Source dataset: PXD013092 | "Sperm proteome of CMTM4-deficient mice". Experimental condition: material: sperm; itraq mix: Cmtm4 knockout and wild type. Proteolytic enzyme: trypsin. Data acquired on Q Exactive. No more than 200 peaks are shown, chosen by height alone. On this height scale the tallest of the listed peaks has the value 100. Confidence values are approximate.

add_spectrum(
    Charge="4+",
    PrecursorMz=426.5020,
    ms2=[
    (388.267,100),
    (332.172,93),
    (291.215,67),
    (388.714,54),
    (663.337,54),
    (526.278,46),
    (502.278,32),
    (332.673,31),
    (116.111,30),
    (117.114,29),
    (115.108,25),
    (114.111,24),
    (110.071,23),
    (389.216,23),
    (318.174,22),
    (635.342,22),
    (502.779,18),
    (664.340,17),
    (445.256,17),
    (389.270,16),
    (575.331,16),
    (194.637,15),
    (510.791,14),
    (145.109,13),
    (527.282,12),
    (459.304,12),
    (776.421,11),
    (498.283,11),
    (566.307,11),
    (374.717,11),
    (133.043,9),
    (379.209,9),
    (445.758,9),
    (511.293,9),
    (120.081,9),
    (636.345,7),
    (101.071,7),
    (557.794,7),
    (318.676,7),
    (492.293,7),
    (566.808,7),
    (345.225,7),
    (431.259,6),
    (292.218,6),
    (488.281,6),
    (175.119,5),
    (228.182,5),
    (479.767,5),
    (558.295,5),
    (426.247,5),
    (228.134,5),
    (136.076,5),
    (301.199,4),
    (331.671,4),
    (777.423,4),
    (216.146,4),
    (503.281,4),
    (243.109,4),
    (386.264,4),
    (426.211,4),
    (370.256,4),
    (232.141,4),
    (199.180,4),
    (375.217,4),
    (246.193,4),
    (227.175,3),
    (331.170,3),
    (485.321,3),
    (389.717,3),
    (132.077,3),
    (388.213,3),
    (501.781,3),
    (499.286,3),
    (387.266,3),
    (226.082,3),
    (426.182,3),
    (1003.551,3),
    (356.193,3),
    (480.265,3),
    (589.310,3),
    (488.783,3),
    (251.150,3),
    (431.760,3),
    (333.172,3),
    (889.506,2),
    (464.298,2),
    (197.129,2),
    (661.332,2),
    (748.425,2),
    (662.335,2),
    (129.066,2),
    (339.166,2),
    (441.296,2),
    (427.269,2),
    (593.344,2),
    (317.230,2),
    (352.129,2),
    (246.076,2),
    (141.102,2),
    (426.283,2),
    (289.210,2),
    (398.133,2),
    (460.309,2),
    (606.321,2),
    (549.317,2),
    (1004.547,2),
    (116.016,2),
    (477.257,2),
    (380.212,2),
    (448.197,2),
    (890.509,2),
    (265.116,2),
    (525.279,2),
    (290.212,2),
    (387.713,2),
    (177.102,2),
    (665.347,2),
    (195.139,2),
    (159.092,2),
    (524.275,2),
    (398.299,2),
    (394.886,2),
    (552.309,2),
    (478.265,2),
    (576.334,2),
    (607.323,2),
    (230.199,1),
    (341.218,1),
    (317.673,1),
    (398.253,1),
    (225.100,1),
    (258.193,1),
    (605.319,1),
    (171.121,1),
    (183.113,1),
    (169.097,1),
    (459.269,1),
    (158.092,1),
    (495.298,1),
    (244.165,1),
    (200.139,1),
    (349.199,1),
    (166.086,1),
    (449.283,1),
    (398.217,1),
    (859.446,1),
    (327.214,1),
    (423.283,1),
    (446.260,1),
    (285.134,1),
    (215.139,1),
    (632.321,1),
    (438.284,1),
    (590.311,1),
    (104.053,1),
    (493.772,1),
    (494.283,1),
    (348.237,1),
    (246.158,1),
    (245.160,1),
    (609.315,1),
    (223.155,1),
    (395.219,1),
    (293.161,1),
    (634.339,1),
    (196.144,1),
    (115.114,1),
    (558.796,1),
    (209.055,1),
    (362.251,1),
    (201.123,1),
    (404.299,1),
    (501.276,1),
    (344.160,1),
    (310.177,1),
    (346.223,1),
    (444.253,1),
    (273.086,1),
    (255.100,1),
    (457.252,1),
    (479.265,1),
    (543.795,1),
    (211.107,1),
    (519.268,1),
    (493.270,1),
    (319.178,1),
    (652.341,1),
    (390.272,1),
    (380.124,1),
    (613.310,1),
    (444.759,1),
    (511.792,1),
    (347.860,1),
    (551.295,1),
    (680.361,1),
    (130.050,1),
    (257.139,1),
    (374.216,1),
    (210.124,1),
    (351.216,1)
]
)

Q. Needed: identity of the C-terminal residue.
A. Residue: lysine (K).

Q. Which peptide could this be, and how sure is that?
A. {"[+144.1021]-AYFHLLNQIAPK[+144.1021]": "very strong, 99%"}

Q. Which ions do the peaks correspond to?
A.
101.071 immonium Q
110.071 immonium H
114.111 reporter ion
115.108 reporter ion
115.114 reporter ion
116.111 reporter ion
117.114 reporter ion
120.081 immonium F
136.076 immonium Y
141.102 AP-CO internal
145.109 whole tag
169.097 AP internal
194.637 y2^2
195.139 y2^2 isotope
199.180 LL-CO internal
200.139 LN-CO internal
216.146 b1
223.155 HL-CO internal
227.175 LL internal
228.134 LN internal
243.109 NQ internal
251.150 HL internal
257.139 FH-CO internal
285.134 FH internal
291.215 y1
292.218 y1 isotope
332.172 b4^2
332.673 b4^2 isotope
333.172 b4^2 2nd isotope
341.218 LLN internal
351.216 a2
356.193 LNQ internal
370.256 y2-H2O
379.209 b2
380.212 b2 isotope
388.267 y2
388.714 b5^2
389.216 b5^2 isotope
389.270 y2 isotope
389.717 b5^2 2nd isotope
390.272 y2 2nd isotope
398.217 FHL internal
441.296 y3-H2O
445.256 b6^2
445.758 b6^2 isotope
446.260 b6^2 2nd isotope
448.197 YFH internal
459.304 y3
460.309 y3 isotope
493.270 b7-H2O^2
493.772 b7-H2O^2 isotope
498.283 a3
499.286 a3 isotope
502.278 b7^2
502.779 b7^2 isotope
503.281 b7^2 2nd isotope
526.278 b3
527.282 b3 isotope
557.794 b8-NH3^2
558.295 b8-NH3^2 isotope
558.796 b8-NH3^2 2nd isotope
566.307 b8^2
566.808 b8^2 isotope
635.342 a4
636.345 a4 isotope
663.337 b4
664.340 b4 isotope
665.347 b4 2nd isotope
748.425 a5
776.421 b5
777.423 b5 isotope
889.506 b6
890.509 b6 isotope
1003.551 b7
1004.547 b7 isotope